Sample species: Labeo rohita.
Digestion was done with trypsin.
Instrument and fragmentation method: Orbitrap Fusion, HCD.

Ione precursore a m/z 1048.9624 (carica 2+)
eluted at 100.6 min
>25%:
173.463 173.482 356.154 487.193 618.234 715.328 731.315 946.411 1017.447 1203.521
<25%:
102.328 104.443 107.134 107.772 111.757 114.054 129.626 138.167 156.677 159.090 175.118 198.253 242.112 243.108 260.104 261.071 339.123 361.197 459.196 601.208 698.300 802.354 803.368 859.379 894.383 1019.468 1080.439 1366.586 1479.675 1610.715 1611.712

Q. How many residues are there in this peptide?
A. Peptide length = 17 residues.

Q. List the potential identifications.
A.
#1 (ac)-AQNMMLYWASGSPPC(cam)WR | 99%

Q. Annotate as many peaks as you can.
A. 114.054 b1; 159.090 imm W; 175.118 y1; 242.112 b2; 243.108 internal QN; 339.123 b3-NH3; 356.154 b3; 361.197 y2; 459.196 a4; 487.193 b4; 601.208 b5-NH3; 618.234 b5; 698.300 y5-NH3; 715.328 y5; 731.315 b6; 802.354 y6; 859.379 y7; 894.383 b7; 946.411 y8; 1017.447 y9; 1203.521 y10; 1366.586 y11; 1479.675 y12; 1610.715 y13; 1611.712 y13 13C

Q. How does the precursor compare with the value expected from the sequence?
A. Since the calculated m/z is 1048.9606, the error works out to +1.7 ppm.

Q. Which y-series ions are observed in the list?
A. y1, y2, y5, y6, y7, y8, y9, y10, y11, y12 and y13.

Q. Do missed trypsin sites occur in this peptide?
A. The peptide contains none.

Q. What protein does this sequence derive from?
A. Glutathione S-transferase A (H4Q32_006665, A0ABQ8LRI5), residues 152 to 168; the same sequence is also encoded elsewhere (other genes: 1).